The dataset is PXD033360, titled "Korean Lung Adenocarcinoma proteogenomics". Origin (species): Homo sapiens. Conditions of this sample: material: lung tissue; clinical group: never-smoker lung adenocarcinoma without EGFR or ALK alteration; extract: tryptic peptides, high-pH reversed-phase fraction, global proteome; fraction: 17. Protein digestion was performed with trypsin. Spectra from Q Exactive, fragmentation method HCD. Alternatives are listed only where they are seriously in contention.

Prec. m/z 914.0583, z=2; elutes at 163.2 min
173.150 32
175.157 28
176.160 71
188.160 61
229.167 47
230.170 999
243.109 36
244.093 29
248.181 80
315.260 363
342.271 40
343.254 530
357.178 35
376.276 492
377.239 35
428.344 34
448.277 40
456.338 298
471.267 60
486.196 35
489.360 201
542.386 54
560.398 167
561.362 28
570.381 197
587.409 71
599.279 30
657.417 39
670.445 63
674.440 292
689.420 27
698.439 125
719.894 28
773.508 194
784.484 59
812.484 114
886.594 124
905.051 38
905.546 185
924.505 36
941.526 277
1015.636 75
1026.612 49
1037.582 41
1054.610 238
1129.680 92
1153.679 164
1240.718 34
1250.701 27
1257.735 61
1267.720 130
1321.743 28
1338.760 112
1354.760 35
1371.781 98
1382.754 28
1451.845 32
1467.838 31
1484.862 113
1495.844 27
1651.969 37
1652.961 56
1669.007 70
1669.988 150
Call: (+229.16)-ILNQNELVNALK(+229.16)
How sure: 99%
PTMs: a TMT 6/10/11-plex tag on the N-terminus and a TMT 6/10/11-plex tag on K12
Formula: C76[13C]8H145N19[15N]2O23
Calculated mass: 1826.1031 Da
Bonds covered: 11 of 11
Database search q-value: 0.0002
Taxon: Homo sapiens
Neutral mass: 1826.102 Da
Assignments: y1 376.276 | y2 489.360 | y3 560.398 | y4 674.440 | y5 773.508 | y6 886.594 | y7 1015.636 | y8 1129.680 | y9 1257.735 | y10 1371.781 | y11 1484.862 | b1 343.254 | b2 456.338 | b3 570.381 | b4 698.439 | b5 812.484 | b6 941.526 | b7 1054.610 | b8 1153.679 | b9 1267.720 | b10 1338.760 | b11 1451.845 | y4-NH3 657.417 | y9-NH3 1240.718 | y10-NH3 1354.760 | y11-NH3 1467.838 | b6-NH3 924.505 | b7-NH3 1037.582 | b9-NH3 1250.701 | b10-NH3 1321.743 | a1 315.260 | a2 428.344 | a3 542.386 | a4 670.445 | a5 784.484 | a7 1026.612 | prec-H2O++ 905.051 | prec-NH3++ 905.546 | internal NQ 243.109 | internal NE 244.093 | internal NEL 357.178 | internal NQNE 486.196 | tag ion 230.170